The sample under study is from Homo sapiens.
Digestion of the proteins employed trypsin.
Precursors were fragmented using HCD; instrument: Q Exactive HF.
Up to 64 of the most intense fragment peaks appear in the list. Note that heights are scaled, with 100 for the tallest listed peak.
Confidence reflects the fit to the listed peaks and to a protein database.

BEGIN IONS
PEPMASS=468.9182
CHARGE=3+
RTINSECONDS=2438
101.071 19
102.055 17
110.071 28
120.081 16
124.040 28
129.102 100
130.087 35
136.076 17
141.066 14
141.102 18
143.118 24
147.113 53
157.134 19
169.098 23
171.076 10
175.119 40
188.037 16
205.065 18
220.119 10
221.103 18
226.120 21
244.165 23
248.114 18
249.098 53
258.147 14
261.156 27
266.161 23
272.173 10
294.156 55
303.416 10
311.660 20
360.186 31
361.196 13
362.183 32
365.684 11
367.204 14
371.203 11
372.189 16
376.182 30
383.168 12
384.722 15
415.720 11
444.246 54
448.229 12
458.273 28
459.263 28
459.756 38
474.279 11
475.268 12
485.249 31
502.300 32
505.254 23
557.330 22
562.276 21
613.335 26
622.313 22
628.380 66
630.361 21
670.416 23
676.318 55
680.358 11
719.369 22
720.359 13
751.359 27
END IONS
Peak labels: y1-H2O = 129.102, b2 = 294.156, b7 = 676.318, y1 = 147.113, y1-NH3 = 130.087, y4 = 502.300, imm. H = 110.071, y2 = 261.156, y5-NH3 = 613.335, a2 = 266.161, b5 = 505.254, b6 = 562.276, y5 = 630.361, imm. Q = 101.071, y3-NH3 = 372.189, int(PGGGN) = 383.168, b4 = 448.229, y3-H2O = 371.203
Match: (cam)-HVPGGGNVQIQNK - possible, 40%; or H(cam)VPGGGNVQIQNK - unlikely, 30%